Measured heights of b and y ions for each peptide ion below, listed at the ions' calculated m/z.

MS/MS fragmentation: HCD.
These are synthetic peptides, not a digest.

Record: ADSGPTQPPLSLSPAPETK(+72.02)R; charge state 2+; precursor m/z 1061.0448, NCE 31
  175.119 <0.18> (y1)
  187.071 <0.01> (b2)
  274.103 <0.04> (b3)
  331.125 <0.03> (b4)
  428.178 <0.01> (b5)
  476.283 <0.05> (y3)
  605.325 <0.03> (y4)
  657.284 <0.28> (b7)
  684.380 <0.04> (y12^2)
  702.378 <0.06> (y5)
  732.906 <0.56> (y13^2)
  754.337 <0.04> (b8)
  796.936 <0.04> (y14^2)
  870.468 <0.21> (y7)
  895.986 <0.04> (y16^2)
  924.497 <0.02> (y17^2)
  957.500 <0.23> (y8)
  964.473 <0.03> (b10)
  1025.526 <0.01> (y19^2)
  1051.505 <0.02> (b11)
  1070.584 <0.03> (y9)
  1157.616 <0.10> (y10)
  1164.589 <0.02> (b12)
  1270.700 <0.03> (y11)
  1367.753 <0.17> (y12)
  1419.711 <0.01> (b15)
  1464.806 <1.00> (y13)
  1592.864 <0.01> (y14)
  1693.912 <0.02> (y15)

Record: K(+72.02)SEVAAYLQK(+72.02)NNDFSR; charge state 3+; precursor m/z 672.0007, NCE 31
  175.119 <0.39> (y1)
  262.151 <1.00> (y2)
  288.155 <0.08> (b2)
  294.155 <0.12> (b5^2)
  329.674 <0.01> (b6^2)
  409.219 <0.22> (y3)
  417.198 <0.19> (b3)
  476.728 <0.11> (y7^2)
  516.266 <0.10> (b4)
  524.246 <0.18> (y4)
  540.757 <0.04> (y8^2)
  587.304 <0.19> (b5)
  631.835 <0.03> (b10^2)
  638.289 <0.15> (y5)
  658.341 <0.26> (b6)
  714.349 <0.02> (y11^2)
  752.332 <0.40> (y6)
  799.402 <0.08> (y13^2)
  803.391 <0.02> (b13^2)
  821.404 <0.17> (b7)
  920.442 <0.01> (b15^2)
  934.488 <0.06> (b8)
  952.448 <0.27> (y7)
  1062.547 <0.01> (b9)
  1080.507 <0.30> (y8)
  1356.654 <0.02> (y10)
  1427.691 <0.03> (y11)

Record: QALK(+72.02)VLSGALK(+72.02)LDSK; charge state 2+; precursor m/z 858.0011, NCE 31
  147.113 <0.41> (y1)
  200.103 <0.55> (b2)
  234.145 <0.41> (y2)
  313.187 <0.78> (b3)
  349.172 <0.20> (y3)
  452.261 <0.33> (y8^2)
  462.256 <0.30> (y4)
  513.303 <0.35> (b4)
  527.319 <0.01> (b10^2)
  612.372 <0.14> (b5)
  627.377 <0.36> (b11^2)
  662.372 <0.27> (y5)
  725.456 <0.14> (b6)
  758.453 <0.15> (y13^2)
  775.456 <0.17> (y6)
  846.493 <0.19> (y7)
  903.515 <0.75> (y8)
  990.547 <1.00> (y9)
  1053.630 <0.02> (b10)
  1103.631 <0.88> (y10)
  1202.699 <0.97> (y11)
  1402.815 <0.34> (y12)
  1515.899 <0.18> (y13)

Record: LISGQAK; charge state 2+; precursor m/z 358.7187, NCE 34
  147.113 <0.19> (y1)
  218.150 <0.01> (y2)
  227.175 <0.09> (b2)
  314.207 <0.05> (b3)
  371.229 <0.03> (b4)
  403.230 <0.04> (y4)
  490.262 <1.00> (y5)
  603.346 <0.40> (y6)

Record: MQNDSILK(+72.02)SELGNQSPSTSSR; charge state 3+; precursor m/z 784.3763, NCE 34
  175.119 <0.24> (y1)
  260.106 <0.23> (b2)
  262.151 <0.07> (y2)
  317.661 <0.11> (y6^2)
  349.183 <0.12> (y3)
  374.149 <0.04> (b3)
  450.231 <0.09> (y4)
  489.176 <0.09> (b4)
  501.750 <0.04> (b8^2)
  537.263 <0.13> (y5)
  545.266 <0.03> (b9^2)
  576.208 <0.06> (b5)
  634.315 <1.00> (y6)
  689.292 <0.09> (b6)
  721.348 <0.77> (y7)
  802.376 <0.12> (b7)
  849.406 <0.22> (y8)
  963.449 <0.32> (y9)
  1002.492 <0.07> (b8)
  1020.470 <0.83> (y10)
  1110.541 <0.26> (y20^2)
  1133.555 <0.30> (y11)
  1262.597 <0.07> (y12)
  1349.629 <0.21> (y13)

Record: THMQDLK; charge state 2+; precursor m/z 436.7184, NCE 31
  147.113 <0.75> (y1)
  239.114 <0.97> (b2)
  249.610 <0.01> (b4^2)
  252.145 <0.01> (y4^2)
  260.197 <1.00> (y2)
  307.124 <0.02> (b5^2)
  370.154 <0.21> (b3)
  375.224 <0.11> (y3)
  386.195 <0.41> (y6^2)
  498.213 <0.06> (b4)
  503.282 <0.11> (y4)
  613.240 <0.58> (b5)
  634.323 <0.72> (y5)
  726.324 <0.05> (b6)
  771.382 <0.04> (y6)

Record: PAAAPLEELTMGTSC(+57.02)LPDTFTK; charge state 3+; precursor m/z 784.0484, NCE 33
  147.113 <0.91> (y1)
  169.097 <0.44> (b2)
  240.134 <0.31> (b3)
  248.160 <1.00> (y2)
  311.171 <0.18> (b4)
  395.229 <0.15> (y3)
  496.277 <0.13> (y4)
  981.471 <0.21> (y8)
  1124.566 <0.47> (b11)